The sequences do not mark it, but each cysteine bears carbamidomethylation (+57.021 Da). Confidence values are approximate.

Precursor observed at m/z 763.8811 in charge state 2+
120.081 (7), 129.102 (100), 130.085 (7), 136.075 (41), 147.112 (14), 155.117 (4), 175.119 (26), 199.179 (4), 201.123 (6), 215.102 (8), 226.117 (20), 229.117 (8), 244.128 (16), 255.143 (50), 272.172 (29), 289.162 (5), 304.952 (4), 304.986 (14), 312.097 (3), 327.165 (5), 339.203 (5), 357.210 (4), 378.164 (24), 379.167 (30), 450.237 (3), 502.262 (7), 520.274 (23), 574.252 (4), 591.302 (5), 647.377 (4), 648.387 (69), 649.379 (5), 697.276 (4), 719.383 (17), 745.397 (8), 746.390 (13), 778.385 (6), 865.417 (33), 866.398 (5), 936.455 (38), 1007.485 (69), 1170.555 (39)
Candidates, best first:
  LDKYAASENVFNR (prob. 0.99)
Molecular formula: C67H103N19O22; Precursor mass error: -3.2 ppm; Intensity explained: 42%; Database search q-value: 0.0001; Protein match: Serine/threonine-protein phosphatase 4 regulatory subunit 1 (Ppp4r1, Q8K2V1); Order not shown by the fragments: L1-D2, E8-F11
Interpreted peaks: 1007.485 y9, 136.075 immonium Y, 1170.555 y10, 936.455 y8, 865.417 y7, 175.119 y1, 520.274 b4, 244.128 internal-DK, 229.117 b2, 502.262 b4-H2O, 120.081 immonium F, 778.385 y6, 201.123 a2, 339.203 b3-H2O, 289.162 y2, 357.210 b3

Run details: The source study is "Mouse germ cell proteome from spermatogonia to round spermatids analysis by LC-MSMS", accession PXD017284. Derived from Mus musculus. Experimental condition: material: male germ cells; fraction: fraction 2. The proteins had been digested by trypsin. How were the spectra acquired? On Q Exactive HF, using HCD.